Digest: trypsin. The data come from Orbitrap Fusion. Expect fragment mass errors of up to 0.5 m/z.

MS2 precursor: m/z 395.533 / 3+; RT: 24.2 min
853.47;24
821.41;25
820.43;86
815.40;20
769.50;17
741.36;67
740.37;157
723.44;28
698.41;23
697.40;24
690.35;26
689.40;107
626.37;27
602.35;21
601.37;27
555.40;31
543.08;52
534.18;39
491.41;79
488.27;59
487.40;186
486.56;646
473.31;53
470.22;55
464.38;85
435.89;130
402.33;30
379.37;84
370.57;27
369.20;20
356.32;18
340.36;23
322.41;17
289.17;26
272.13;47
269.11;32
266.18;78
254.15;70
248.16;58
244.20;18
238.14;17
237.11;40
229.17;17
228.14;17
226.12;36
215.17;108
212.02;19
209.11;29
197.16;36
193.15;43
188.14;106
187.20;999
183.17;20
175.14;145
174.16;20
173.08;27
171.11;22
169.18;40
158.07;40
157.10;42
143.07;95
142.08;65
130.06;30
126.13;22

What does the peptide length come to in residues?
The peptide has 11 residues.

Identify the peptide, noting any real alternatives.
VGAHMSEALNR
Probability correct: 99%
Close rivals: none close

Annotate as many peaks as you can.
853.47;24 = ?
821.41;25 = y7 isotope
820.43;86 = y7
815.40;20 = ?
769.50;17 = ?
741.36;67 = ?
740.37;157 = ?
723.44;28 = ?
698.41;23 = ?
697.40;24 = ?
690.35;26 = y6 isotope
689.40;107 = y6
626.37;27 = ?
602.35;21 = ?
601.37;27 = ?
555.40;31 = ?
543.08;52 = ?
534.18;39 = ?
491.41;79 = ?
488.27;59 = ?
487.40;186 = ?
486.56;646 = ?
473.31;53 = y4
470.22;55 = ?
464.38;85 = ?
435.89;130 = ?
402.33;30 = y3
379.37;84 = ?
370.57;27 = ?
369.20;20 = ?
356.32;18 = ?
340.36;23 = ?
322.41;17 = ?
289.17;26 = y2
272.13;47 = ?
269.11;32 = ?
266.18;78 = ?
254.15;70 = ?
248.16;58 = ?
244.20;18 = ?
238.14;17 = ?
237.11;40 = ?
229.17;17 = ?
228.14;17 = ?
226.12;36 = ?
215.17;108 = ?
212.02;19 = ?
209.11;29 = ?
197.16;36 = ?
193.15;43 = ?
188.14;106 = ?
187.20;999 = ?
183.17;20 = ?
175.14;145 = y1
174.16;20 = ?
173.08;27 = ?
171.11;22 = ?
169.18;40 = ?
158.07;40 = ?
157.10;42 = ?
143.07;95 = ?
142.08;65 = ?
130.06;30 = ?
126.13;22 = ?

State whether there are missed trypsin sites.
Count: 0.

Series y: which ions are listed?
y1, y2, y3, y4, y6 and y7.